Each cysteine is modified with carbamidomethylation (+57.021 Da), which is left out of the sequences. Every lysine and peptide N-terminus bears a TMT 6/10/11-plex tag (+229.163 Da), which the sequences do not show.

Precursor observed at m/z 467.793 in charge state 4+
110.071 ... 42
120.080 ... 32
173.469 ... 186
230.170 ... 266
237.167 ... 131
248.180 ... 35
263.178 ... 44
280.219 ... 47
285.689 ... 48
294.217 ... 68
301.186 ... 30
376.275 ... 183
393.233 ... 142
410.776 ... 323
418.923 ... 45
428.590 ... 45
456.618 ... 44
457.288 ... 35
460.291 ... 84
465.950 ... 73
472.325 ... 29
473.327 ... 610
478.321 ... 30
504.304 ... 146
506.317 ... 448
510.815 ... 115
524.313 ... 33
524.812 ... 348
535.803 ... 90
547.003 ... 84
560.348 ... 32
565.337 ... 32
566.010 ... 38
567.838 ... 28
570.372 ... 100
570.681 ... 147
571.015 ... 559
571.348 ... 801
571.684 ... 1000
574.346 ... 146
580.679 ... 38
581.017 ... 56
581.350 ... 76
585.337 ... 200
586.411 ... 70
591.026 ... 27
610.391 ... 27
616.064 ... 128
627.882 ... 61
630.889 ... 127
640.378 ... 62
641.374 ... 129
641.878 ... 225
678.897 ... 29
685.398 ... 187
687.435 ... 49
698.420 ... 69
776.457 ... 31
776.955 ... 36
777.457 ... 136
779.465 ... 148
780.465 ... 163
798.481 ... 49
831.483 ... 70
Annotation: 376.275: y1 +K; 473.327: y2 +P; 237.167: y2++; 586.411: y3 +L; 567.838: y8++; 641.374: y9++ +F; 294.217: b1++ +K; 460.291: b4++ +FAN; 535.803: b5++ +E(+21.98); 585.337: b6++ +V; 641.878: b7++ +I; 698.420: b8++ +L; 120.080: Imm-F; 230.170: tag ion
First choice: KFANEVILPK with a sodium ion in place of a proton (+21.982 Da); the site is not settled
Probability correct: 0.90
Other candidates: none
Protein match: Short/branched chain specific acyl-CoA dehydrogenase, mitochondrial (CTHT_0037110, G0S7P9)
Protein positions: 71-80
Precursor neutral mass: 1867.143 Da

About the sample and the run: Sampled organism(s): Thermochaetoides thermophila. Sample details: strain: CGMCC 3.17990; material: mycelium; medium: CCM medium; time: 3 days growth; temperature: 30, 50 and 55 °C mixed in one TMT set; fraction: 4. Peptides were generated by digestion with trypsin. Which instrument and fragmentation? Q Exactive Plus and HCD.